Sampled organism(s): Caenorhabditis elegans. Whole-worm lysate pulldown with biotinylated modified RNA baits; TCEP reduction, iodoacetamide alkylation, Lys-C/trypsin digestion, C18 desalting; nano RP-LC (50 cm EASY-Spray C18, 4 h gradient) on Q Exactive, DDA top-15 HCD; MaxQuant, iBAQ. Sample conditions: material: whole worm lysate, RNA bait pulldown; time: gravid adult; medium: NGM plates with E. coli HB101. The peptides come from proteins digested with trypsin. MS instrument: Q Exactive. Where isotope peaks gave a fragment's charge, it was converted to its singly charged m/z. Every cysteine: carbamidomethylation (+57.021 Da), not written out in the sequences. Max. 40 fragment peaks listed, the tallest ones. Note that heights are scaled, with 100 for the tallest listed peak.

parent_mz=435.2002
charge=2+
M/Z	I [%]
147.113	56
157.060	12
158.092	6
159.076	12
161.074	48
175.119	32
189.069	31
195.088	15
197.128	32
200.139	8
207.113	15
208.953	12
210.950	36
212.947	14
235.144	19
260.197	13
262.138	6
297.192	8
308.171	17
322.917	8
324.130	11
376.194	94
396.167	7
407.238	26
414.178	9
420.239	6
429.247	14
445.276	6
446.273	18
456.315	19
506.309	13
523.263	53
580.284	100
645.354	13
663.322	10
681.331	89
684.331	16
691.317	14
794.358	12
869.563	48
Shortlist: {"GMTGFGSGR": "very strong"}
Modified residues: none; Formula: C35H56N12O12S; Calculated monoisotopic mass: 868.3861 Da; Error: -0.3 ppm; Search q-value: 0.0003; Source protein: Protein unc-87 (unc-87, P37806); Taxon: Caenorhabditis elegans; Residues the ladder does not order: G1-M2, G6-G8
Peak labels:
175.119	y1
376.194	y4
523.263	y5
262.138	y5++
580.284	y6
681.331	y7
189.069	b2
158.092	y1-NH3
663.322	y7-H2O
794.358	y8-H2O
161.074	a2
159.076	internal TG